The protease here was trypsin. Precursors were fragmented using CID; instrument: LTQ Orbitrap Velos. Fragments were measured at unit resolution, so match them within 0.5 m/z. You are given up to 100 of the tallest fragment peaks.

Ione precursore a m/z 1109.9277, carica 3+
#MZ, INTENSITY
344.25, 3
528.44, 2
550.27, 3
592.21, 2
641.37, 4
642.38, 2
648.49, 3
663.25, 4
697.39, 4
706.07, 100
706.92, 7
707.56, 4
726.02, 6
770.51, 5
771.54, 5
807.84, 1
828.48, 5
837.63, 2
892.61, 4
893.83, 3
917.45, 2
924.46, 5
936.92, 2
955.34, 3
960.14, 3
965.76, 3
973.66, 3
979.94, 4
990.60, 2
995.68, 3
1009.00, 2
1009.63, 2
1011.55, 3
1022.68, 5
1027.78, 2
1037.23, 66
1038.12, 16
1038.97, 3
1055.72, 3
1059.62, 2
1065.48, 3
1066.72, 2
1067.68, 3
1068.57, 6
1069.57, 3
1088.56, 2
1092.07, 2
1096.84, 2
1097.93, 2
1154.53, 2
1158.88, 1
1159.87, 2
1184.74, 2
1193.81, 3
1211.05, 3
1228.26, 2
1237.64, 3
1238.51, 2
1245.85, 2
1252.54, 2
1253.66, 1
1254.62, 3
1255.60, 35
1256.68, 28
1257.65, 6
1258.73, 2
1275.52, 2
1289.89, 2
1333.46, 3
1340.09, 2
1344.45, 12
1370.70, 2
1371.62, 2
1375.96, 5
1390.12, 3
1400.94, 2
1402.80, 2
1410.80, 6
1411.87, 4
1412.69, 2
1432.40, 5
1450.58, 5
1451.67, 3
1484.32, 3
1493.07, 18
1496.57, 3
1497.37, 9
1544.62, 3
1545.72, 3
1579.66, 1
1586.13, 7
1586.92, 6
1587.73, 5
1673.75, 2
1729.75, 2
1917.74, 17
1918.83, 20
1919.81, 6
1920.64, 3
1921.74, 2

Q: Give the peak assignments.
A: b1 at 344.25, y3 at 550.27, b4 at 641.37, b4 M+1 at 642.38, b8(2+) at 648.49, y4 at 663.25, b9(2+) at 706.07, b12(2+) at 892.61, y7 at 924.46, y8 at 1011.55, b15(2+) at 1037.23, y10 at 1255.60, y10 M+1 at 1256.68, y21(2+) at 1344.45, y11 at 1370.70, y11 M+1 at 1371.62, b9 at 1410.80, b9 M+1 at 1411.87, y24(2+) at 1493.07, y13 at 1544.62, y13 M+1 at 1545.72, y14 at 1673.75, y16 at 1917.74, y16 M+1 at 1918.83

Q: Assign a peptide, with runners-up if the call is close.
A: [TMT6plex]-NPSLPSK[TMT6plex]LDPFESSDPFSSSSISSK[TMT6plex]
P(correct): 0.99
Also possible: n/a

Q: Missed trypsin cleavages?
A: 1: after K7.